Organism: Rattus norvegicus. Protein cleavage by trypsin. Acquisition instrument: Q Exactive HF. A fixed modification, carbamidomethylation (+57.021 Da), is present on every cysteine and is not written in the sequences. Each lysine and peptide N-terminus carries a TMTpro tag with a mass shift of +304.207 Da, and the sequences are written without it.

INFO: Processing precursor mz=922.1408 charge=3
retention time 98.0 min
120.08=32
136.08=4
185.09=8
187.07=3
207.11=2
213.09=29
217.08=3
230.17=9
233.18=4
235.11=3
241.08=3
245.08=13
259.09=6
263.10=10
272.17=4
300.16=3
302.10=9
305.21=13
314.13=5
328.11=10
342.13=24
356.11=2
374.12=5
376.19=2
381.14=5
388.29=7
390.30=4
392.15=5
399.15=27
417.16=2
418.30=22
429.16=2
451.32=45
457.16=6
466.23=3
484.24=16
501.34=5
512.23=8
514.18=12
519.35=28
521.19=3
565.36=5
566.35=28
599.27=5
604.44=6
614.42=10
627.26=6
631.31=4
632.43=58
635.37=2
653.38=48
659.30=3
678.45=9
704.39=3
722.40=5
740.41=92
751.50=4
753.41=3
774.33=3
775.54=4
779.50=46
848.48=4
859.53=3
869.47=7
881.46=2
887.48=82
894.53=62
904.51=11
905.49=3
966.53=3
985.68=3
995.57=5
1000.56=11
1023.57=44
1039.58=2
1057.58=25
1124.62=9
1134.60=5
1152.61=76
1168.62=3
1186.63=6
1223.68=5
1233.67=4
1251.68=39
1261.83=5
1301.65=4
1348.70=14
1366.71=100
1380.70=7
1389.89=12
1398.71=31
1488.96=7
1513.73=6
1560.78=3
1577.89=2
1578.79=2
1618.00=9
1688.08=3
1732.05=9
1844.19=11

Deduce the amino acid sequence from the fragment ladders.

Precursor at m/z 922.1408 and 3+, hence neutral mass 2763.401 Da.

Starting from water plus a proton (19.018), the y series reads from the C-terminus:
y1 451.32: +432.30 = K(+304.21)
y2 566.35: +115.03 = D
y3 653.38: +87.03 = S
y4 740.41: +87.03 = S
y5 887.48: +147.07 = F
y6 1000.56: +113.08 = L/I
y7 1057.58: +57.02 = G
y8 1186.63: +129.05 = E
y9 1301.65: +115.02 = D
y10 1398.71: +97.06 = P
y11 1513.73: +115.02 = D
Subtracting the last y ion from MH+: 1250.68 = a gap of unknown composition

b series, read from the N-terminus, beginning at a proton (1.007):
b1 418.30: +417.29 = L/I with the terminal +304.21
b2 519.35: +101.05 = T
b3 632.43: +113.08 = L/I
b4 779.50: +147.07 = F
b5 894.53: +115.03 = D
b6 1023.57: +129.04 = E
b7 1152.61: +129.04 = E
b8 1251.68: +99.07 = V
b9 1366.71: +115.03 = D
b11 1578.79: +212.08 = tentatively D + P, order unknown

LTIFDEEVDPDEGLFSSDK matches; calculated mass 2763.399 Da. The steps do not tell L from I, so the letters chosen there are not shown by the ladders.

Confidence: 0.99
What each peak is: 1366.71 is b9 | 740.41 is y4 | 887.48 is y5 | 1152.61 is b7 | 894.53 is b5 | 632.43 is b3 | 653.38 is y3 | 779.50 is b4 | 451.32 is y1 | 1023.57 is b6 | 1251.68 is b8 | 120.08 is imm(F) | 1398.71 is y10 | 213.09 is internal DP | 519.35 is b2 | 566.35 is y2 | 399.15 is internal PDEG | 1057.58 is y7 | 342.13 is internal PDE | 418.30 is b1 | 1348.70 is b9-H2O | 305.21 is whole tag | 245.08 is internal DE | 1000.56 is y6 | 263.10 is internal FD | 614.42 is b3-H2O | 328.11 is internal DPD | 1124.62 is a7 | 302.10 is internal DEG | 185.09 is internal DP-CO | 512.23 is internal PDEGL | 869.47 is y5-H2O | 1380.70 is y10-H2O | 1186.63 is y8 | 1513.73 is y11 | 259.09 is internal EE | 457.16 is internal DPDE | 604.44 is a3 | 392.15 is internal FDE | 722.40 is y4-H2O | 374.12 is internal DEE | 995.57 is a6 | 501.34 is b2-H2O | 1223.68 is a8 | 1134.60 is b7-H2O | 751.50 is a4 | 390.30 is a1 | 1301.65 is y9 | 1233.67 is b8-H2O | 235.11 is internal FS | 521.19 is internal FDEE | 1168.62 is y8-H2O | 187.07 is internal EG | 659.30 is internal PDEGLF | 1560.78 is b11-H2O | 300.16 is internal EGL | 217.08 is internal DE-CO | 241.08 is internal EE-H2O | 356.11 is internal DEE-H2O | 207.11 is internal FS-CO | 635.37 is y3-H2O | 1039.58 is y7-H2O | 1578.79 is b11 | 376.19 is internal IFD